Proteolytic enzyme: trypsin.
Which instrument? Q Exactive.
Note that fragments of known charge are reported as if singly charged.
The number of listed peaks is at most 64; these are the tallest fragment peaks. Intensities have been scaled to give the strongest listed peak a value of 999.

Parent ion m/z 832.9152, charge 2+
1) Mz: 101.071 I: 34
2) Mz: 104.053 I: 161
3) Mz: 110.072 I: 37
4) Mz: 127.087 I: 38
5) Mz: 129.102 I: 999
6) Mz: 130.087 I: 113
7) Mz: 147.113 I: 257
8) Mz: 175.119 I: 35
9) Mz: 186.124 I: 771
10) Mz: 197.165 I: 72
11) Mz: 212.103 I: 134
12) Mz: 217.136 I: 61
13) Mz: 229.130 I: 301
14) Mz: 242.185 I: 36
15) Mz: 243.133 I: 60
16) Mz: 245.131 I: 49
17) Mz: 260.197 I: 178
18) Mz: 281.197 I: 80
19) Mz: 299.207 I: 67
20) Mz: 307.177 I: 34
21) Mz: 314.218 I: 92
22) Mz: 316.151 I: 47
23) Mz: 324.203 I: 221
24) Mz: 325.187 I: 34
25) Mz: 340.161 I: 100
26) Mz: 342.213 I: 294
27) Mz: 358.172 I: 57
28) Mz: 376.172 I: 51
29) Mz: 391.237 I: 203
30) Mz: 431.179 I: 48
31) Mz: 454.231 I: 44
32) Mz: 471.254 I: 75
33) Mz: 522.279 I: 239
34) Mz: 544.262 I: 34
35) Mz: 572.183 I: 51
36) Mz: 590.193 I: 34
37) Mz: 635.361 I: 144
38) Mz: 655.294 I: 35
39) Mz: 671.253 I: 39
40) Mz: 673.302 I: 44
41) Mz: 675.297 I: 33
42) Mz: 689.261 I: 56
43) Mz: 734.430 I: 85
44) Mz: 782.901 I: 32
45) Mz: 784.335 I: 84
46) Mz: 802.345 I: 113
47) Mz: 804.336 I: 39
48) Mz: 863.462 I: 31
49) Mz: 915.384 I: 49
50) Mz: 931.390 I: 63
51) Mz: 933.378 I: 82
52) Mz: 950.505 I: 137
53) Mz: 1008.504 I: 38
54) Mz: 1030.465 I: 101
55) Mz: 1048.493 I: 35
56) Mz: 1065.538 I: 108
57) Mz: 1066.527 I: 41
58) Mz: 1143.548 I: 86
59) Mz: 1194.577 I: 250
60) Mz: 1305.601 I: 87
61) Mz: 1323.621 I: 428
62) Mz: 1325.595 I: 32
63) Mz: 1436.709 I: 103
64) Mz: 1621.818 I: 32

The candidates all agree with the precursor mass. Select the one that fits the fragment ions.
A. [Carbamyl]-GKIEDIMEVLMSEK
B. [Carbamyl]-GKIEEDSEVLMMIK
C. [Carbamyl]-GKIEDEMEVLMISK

[Carbamyl]-GKIEEDSEVLMMIK, option B. Matched b and y ions per candidate: 8 for A, 20 for B and 9 for C.

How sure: strong
Annotation: {"immonium M": 104.053, "y1-H2O": 129.102, "y1-NH3": 130.087, "y1": 147.113, "b2-NH3": 212.103, "int(LM-CO)": 217.136, "b2": 229.130, "y2-H2O": 242.185, "int(IE)": 243.133, "int(LM)": 245.131, "y2": 260.197, "a3": 314.218, "int(SEV)": 316.151, "b3-H2O": 324.203, "b3-NH3": 325.187, "b3": 342.213, "int(LMM)": 376.172, "y3": 391.237, "int(DSEV)": 431.179, "b4-NH3": 454.231, "b4": 471.254, "y4": 522.279, "y5": 635.361, "y6": 734.430, "y13^2": 782.901, "b7-H2O": 784.335, "b7": 802.345, "y7": 863.462, "b8": 931.390, "y8": 950.505, "b9": 1030.465, "y9-NH3": 1048.493, "y9": 1065.538, "b10": 1143.548, "y10": 1194.577, "y11-H2O": 1305.601, "y11": 1323.621, "y12": 1436.709}